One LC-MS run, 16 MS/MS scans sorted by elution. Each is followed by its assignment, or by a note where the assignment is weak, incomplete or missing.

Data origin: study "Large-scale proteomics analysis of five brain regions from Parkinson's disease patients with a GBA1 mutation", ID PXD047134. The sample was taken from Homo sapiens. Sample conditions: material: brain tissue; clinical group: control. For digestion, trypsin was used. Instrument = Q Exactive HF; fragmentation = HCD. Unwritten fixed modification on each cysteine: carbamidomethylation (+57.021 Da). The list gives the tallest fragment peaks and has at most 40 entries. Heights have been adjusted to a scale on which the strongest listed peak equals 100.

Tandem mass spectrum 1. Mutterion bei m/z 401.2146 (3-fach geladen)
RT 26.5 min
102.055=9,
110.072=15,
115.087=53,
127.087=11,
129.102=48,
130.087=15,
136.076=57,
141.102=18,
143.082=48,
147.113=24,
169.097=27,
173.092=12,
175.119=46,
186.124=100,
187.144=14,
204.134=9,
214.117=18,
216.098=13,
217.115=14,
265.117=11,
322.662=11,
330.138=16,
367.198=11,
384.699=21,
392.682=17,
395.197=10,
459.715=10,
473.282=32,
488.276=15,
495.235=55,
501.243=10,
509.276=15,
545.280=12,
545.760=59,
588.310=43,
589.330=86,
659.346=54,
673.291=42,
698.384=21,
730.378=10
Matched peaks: 147.113 -> y1+, 216.098 -> b2+, 330.138 -> b3+, 322.662 -> b6++, 129.102 -> y1-H2O+, 130.087 -> y1-NH3+, 217.115 -> y2-NH3+
Proposed peptide: QSNTGRVQPSK
Confidence: probable, 90%
Other contenders: none in contention

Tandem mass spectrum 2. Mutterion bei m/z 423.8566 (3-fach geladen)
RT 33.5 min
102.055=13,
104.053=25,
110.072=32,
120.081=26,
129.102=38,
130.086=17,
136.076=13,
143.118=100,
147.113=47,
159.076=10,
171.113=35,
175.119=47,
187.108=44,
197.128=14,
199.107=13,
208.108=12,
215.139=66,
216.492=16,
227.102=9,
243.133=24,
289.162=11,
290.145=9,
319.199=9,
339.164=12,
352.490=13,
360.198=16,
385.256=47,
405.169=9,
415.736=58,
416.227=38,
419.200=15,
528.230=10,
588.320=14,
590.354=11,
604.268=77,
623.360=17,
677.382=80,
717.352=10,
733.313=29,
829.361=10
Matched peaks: 175.119 -> y1+, 829.361 -> y6+, 528.230 -> y8++, 352.490 -> y8+++, 187.108 -> a2+, 102.055 -> E immonium, 104.053 -> M immonium, 110.072 -> H immonium
Proposed peptide: DVPEEQEHMR
Confidence: probable, 90%
Other contenders: none in contention

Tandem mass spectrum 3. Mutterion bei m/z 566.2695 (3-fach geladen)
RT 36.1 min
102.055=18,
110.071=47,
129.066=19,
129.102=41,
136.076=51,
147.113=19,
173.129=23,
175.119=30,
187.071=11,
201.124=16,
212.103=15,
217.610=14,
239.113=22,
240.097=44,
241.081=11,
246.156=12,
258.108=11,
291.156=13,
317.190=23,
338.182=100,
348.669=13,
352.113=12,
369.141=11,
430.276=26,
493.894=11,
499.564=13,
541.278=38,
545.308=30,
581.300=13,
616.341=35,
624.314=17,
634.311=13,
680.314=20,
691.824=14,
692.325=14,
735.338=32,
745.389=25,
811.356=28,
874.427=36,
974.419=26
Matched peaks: 175.119 -> y1+, 581.300 -> y4+, 291.156 -> y4++, 348.669 -> y5++, 811.356 -> y6+, 974.419 -> y7+, 499.564 -> y12+++, 201.124 -> b2+, 338.182 -> b3+, 624.314 -> b6+, 680.314 -> b12++, 173.129 -> a2+, 239.113 -> int TH, 110.071 -> H immonium, 136.076 -> Y immonium
Proposed peptide: VTHTGQVYDDKDYR
Confidence: confident, 99%
Other contenders: none in contention

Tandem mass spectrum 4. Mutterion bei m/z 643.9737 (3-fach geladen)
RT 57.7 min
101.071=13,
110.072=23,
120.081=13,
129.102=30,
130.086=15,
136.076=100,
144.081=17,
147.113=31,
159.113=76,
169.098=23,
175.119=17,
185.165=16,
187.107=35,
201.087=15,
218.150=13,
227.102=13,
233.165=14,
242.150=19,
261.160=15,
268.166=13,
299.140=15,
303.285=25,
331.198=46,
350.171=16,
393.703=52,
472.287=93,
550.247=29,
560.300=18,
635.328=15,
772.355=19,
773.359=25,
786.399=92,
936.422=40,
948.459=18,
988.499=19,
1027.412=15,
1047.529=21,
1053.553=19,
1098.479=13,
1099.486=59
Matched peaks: 147.113 -> y1+, 331.198 -> y3+, 560.300 -> y6+, 786.399 -> y8+, 393.703 -> y8++, 1053.553 -> y11+, 201.087 -> b2+, 129.102 -> y1-H2O+, 130.086 -> y1-NH3+, 268.166 -> int PAV
Proposed peptide: AETSEGSGSAPAVPEASASPK
Confidence: probable, 90%
Other contenders: none in contention

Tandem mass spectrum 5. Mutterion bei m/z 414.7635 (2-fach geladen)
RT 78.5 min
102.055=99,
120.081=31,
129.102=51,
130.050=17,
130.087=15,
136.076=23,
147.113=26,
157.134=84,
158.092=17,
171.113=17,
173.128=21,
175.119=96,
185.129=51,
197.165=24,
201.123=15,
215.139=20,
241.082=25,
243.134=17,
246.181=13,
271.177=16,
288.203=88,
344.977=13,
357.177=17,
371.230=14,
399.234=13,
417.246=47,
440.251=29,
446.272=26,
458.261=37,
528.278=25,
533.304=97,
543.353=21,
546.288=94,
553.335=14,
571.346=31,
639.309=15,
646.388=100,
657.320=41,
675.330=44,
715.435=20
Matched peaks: 147.113 -> y1+, 246.181 -> y2+, 715.435 -> y6+, 357.177 -> b3+, 129.102 -> y1-H2O+, 130.087 -> y1-NH3+, 102.055 -> E immonium
Proposed peptide: LNELLVK
Confidence: possible, 60%
Other contenders: ELLNLVK [unlikely, 30%]
More than one sequence is compatible with the scan.

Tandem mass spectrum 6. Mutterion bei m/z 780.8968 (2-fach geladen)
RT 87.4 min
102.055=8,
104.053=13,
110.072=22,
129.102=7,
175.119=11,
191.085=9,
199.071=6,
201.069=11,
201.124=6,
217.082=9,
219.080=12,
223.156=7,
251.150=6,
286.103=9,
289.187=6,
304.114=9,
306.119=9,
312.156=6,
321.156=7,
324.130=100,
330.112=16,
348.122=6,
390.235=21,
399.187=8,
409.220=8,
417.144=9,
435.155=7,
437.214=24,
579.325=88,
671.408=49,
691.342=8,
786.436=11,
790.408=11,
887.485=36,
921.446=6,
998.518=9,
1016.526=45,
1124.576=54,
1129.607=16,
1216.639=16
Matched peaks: 1124.576 -> y10+, 324.130 -> b3+, 437.214 -> b4+, 129.102 -> y1-H2O+, 306.119 -> b3-H2O+, 409.220 -> a4+, 691.342 -> int PVVEEH, 102.055 -> E immonium, 104.053 -> M immonium, 110.072 -> H immonium
Proposed peptide: DAHIPVVEEHVMGK
Confidence: possible, 60%
Other contenders: none in contention

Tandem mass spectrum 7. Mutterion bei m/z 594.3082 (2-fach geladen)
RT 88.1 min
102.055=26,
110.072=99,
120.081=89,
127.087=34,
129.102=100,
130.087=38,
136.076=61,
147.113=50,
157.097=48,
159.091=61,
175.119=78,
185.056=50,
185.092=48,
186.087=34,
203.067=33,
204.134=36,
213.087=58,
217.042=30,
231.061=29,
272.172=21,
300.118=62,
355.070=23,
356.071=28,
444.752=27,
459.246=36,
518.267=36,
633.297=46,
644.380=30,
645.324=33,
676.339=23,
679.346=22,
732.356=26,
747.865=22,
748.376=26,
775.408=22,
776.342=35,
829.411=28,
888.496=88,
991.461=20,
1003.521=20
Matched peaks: 147.113 -> y1+, 644.380 -> y7+, 888.496 -> y9+, 444.752 -> y9++, 1003.521 -> y10+, 185.092 -> b2+, 300.118 -> b3+, 129.102 -> y1-H2O+, 130.087 -> y1-NH3+, 157.097 -> a2+, 120.081 -> F immonium
Proposed peptide: SPDPFGAVAAQK
Confidence: probable, 90%
Other contenders: none in contention
Probable co-eluting peptide: DDGCYRGEPSWFHR, 3+, precursor 594.59. Ions: 175.119 -> y1+, 231.061 -> b2+, 459.246 -> y3+, 645.324 -> y4+, 732.356 -> y5+, 829.411 -> y6+

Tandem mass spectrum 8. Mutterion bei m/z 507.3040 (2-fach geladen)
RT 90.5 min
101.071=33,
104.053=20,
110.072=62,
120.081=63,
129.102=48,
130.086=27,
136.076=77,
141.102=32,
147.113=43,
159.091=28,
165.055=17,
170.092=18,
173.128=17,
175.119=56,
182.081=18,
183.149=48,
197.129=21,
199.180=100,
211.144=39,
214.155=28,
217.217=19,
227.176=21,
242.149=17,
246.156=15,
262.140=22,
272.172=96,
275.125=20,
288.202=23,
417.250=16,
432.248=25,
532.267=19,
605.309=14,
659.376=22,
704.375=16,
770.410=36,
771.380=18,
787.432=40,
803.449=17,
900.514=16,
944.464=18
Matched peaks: 147.113 -> y1+, 262.140 -> y2+, 432.248 -> y4+, 659.376 -> y6+, 787.432 -> y7+, 900.514 -> y8+, 227.176 -> b2+, 129.102 -> y1-H2O+, 130.086 -> y1-NH3+, 770.410 -> y7-NH3+, 199.180 -> a2+, 101.071 -> Q immonium
Proposed peptide: LLQNIGIDK
Confidence: confident, 99%
Other contenders: none in contention

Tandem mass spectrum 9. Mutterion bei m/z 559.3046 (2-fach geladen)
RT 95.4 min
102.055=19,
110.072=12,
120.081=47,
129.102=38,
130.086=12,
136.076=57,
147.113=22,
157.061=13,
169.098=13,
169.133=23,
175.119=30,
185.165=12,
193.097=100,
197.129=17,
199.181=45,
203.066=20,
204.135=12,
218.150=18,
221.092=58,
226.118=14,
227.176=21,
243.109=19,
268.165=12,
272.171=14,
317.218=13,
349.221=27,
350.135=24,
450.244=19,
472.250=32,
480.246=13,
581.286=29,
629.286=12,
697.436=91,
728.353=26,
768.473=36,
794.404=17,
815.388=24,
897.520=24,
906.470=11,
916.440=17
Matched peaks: 175.119 -> y1+, 697.436 -> y6+, 349.221 -> y6++, 768.473 -> y7+, 897.520 -> y8+, 221.092 -> b2+, 350.135 -> b3+, 193.097 -> a2+, 169.098 -> int AP, 226.118 -> int PQ, 102.055 -> E immonium, 136.076 -> Y immonium
Proposed peptide: GYEAPQIALR
Confidence: probable, 90%
Other contenders: none in contention
Probable co-eluting peptide: SDTSFMFQR, 2+, precursor 559.75. Ions: 203.066 -> b2+, 450.244 -> y3+, 581.286 -> y4+, 728.353 -> y5+, 815.388 -> y6+, 916.440 -> y7+

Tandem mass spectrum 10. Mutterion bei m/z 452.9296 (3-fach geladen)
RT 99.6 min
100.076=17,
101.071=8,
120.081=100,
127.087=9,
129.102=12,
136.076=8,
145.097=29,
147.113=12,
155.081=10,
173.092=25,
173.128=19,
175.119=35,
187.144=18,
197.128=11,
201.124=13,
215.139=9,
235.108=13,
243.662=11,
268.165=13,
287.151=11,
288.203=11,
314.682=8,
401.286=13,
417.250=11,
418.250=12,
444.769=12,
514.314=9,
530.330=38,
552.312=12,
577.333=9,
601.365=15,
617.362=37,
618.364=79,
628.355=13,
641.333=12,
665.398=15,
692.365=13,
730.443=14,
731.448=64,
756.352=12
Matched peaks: 175.119 -> y1+, 288.203 -> y2+, 401.286 -> y3+, 530.330 -> y4+, 601.365 -> y5+, 514.314 -> b4+, 628.355 -> b5+, 314.682 -> b5++, 287.151 -> b2-NH3+, 101.071 -> Q immonium, 120.081 -> F immonium
Proposed peptide: FRPLNQAEILR
Confidence: confident, 99%
Other contenders: none in contention

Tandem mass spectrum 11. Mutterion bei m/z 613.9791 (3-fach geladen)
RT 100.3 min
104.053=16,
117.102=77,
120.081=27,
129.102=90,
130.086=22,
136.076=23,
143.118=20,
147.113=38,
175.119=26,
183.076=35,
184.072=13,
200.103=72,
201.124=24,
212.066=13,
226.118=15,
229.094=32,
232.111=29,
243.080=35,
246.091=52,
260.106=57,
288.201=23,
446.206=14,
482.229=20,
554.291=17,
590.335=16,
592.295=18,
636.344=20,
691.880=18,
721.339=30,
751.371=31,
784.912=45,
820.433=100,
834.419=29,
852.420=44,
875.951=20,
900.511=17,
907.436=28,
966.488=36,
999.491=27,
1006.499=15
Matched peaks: 147.113 -> y1+, 592.295 -> y5+, 721.339 -> y6+, 834.419 -> y7+, 590.335 -> b5+, 907.436 -> b8+, 1006.499 -> b9+, 129.102 -> y1-H2O+, 130.086 -> y1-NH3+, 104.053 -> M immonium, 136.076 -> Y immonium
Proposed peptide: KVAQYMADVLEDSKDK
Confidence: probable, 90%
Other contenders: none in contention
Probable co-eluting peptide: NNFTDFTNVR, 2+, precursor 614.29. Ions: 175.119 -> y1+, 229.094 -> b2+, 636.344 -> y5+, 751.371 -> y6+, 852.420 -> y7+, 999.491 -> y8+

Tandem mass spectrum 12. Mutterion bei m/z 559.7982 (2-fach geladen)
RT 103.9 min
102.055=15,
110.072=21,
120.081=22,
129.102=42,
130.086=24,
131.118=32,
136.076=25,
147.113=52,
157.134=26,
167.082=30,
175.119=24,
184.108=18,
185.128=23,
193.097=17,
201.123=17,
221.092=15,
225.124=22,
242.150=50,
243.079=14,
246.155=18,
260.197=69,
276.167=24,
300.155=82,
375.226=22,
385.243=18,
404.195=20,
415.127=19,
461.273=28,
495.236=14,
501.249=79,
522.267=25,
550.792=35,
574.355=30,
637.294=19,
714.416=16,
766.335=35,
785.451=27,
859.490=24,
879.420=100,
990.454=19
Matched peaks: 147.113 -> y1+, 461.273 -> y4+, 574.355 -> y5+, 859.490 -> y8+, 129.102 -> y1-H2O+, 130.086 -> y1-NH3+, 785.451 -> y7-NH3+, 243.079 -> b2-NH3+, 415.127 -> b4-NH3+, 550.792 -> precursor-H2O++
Proposed peptide: QMGDILSQVK
Confidence: probable, 90%
Other contenders: none in contention
Probable co-eluting peptide: LQIEDFEAR, 2+, precursor 560.79. Ions: 175.119 -> y1+, 242.150 -> b2+, 246.155 -> y2+, 522.267 -> y4+, 637.294 -> y5+, 766.335 -> y6+, 879.420 -> y7+

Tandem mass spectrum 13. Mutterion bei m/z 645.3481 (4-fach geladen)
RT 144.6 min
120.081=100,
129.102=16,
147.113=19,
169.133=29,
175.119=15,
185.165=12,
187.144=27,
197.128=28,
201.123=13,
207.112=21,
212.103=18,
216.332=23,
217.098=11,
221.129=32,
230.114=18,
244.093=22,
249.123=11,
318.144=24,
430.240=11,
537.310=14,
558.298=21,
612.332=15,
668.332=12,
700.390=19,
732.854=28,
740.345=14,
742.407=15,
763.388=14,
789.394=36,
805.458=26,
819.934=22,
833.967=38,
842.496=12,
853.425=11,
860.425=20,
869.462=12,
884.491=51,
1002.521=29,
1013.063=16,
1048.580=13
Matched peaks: 147.113 -> y1+, 842.496 -> y8+, 700.390 -> y12++, 805.458 -> y14++, 537.310 -> y14+++, 833.967 -> y15++, 884.491 -> y16++, 1013.063 -> y19++, 1048.580 -> y20++, 129.102 -> y1-H2O+, 217.098 -> b2-H2O+, 318.144 -> b3-H2O+, 860.425 -> b16-NH3++, 207.112 -> a2+, 201.123 -> int SI, 221.129 -> int TF-CO, 249.123 -> int TF, 120.081 -> F immonium
Proposed peptide: FSTFAGSITGPLYTHRPPITISSK
Confidence: probable, 90%
Other contenders: none in contention

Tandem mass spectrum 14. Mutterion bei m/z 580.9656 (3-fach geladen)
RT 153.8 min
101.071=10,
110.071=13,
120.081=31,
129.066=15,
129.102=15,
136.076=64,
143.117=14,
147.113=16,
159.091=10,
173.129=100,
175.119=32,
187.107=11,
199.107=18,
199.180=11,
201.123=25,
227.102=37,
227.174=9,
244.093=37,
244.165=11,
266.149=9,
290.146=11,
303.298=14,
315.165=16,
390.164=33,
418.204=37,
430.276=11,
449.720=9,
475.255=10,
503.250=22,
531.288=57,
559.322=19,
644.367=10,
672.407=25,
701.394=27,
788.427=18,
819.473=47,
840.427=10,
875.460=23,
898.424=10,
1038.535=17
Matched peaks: 175.119 -> y1+, 290.146 -> y2+, 418.204 -> y3+, 531.288 -> y4+, 266.149 -> y4++, 644.367 -> y5+, 701.394 -> y6+, 788.427 -> y7+, 875.460 -> y8+, 201.123 -> b2+, 173.129 -> a2+, 199.107 -> int PE-CO, 199.180 -> int LL-CO, 227.102 -> int PE, 227.174 -> int LL, 390.164 -> int PEY, 503.250 -> int LPEY, 101.071 -> Q immonium, 136.076 -> Y immonium
Proposed peptide: SLPEYLYSSGLLQDR
Confidence: confident, 99%
Other contenders: none in contention
Probable co-eluting peptide: GADVFLEALAR, 2+, precursor 581.32. Ions: 129.066 -> b2+, 244.093 -> b3+, 430.276 -> y4+, 559.322 -> y5+, 672.407 -> y6+, 819.473 -> y7+

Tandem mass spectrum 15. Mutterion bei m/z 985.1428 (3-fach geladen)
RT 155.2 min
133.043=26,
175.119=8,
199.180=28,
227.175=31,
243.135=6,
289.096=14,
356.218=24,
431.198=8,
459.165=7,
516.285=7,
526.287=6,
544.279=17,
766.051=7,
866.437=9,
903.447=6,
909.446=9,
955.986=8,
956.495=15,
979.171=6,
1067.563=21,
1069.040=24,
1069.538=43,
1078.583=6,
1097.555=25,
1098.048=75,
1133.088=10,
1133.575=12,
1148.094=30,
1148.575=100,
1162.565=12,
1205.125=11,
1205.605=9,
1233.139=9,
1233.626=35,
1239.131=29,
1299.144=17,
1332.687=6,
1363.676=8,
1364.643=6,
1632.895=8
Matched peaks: 175.119 -> y1+, 1078.583 -> y10+, 1632.895 -> y15+, 1067.563 -> y19++, 1133.088 -> y20++, 1239.131 -> y22++, 289.096 -> b3+, 459.165 -> b5-H2O+, 133.043 -> C(cam) immonium
Proposed peptide: GACSTPDMPQFEPVKTETMTVSSLAIR
Confidence: probable, 90%
Other contenders: none in contention

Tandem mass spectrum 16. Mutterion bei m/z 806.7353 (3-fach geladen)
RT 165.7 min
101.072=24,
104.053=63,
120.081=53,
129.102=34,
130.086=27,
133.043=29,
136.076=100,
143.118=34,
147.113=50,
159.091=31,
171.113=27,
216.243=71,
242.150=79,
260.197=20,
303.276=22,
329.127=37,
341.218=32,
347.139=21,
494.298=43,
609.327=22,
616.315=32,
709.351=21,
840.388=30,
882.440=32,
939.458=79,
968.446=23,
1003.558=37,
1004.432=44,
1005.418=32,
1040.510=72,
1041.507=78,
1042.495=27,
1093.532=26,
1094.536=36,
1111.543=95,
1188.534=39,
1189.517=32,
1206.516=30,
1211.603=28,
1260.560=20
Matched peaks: 147.113 -> y1+, 709.351 -> y6+, 840.388 -> y7+, 968.446 -> y8+, 1188.534 -> y10+, 242.150 -> b3+, 341.218 -> b4+, 129.102 -> y1-H2O+, 130.086 -> y1-NH3+, 101.072 -> a2+, 104.053 -> M immonium, 120.081 -> F immonium, 136.076 -> Y immonium, 159.091 -> W immonium
Proposed peptide: GALVLGYEGWLAGYQMNFETAK
Confidence: probable, 90%
Other contenders: none in contention
Probable co-eluting peptide: VSCLGVTDDGMAVATGSWDSFLK, 3+, precursor 806.05. Ions: 260.197 -> y2+, 347.139 -> b3+, 494.298 -> y4+, 609.327 -> y5+, 616.315 -> b6+, 882.440 -> y7+, 939.458 -> y8+, 1004.432 -> b10+, 1040.510 -> y9+, 1111.543 -> y10+, 1206.516 -> b12+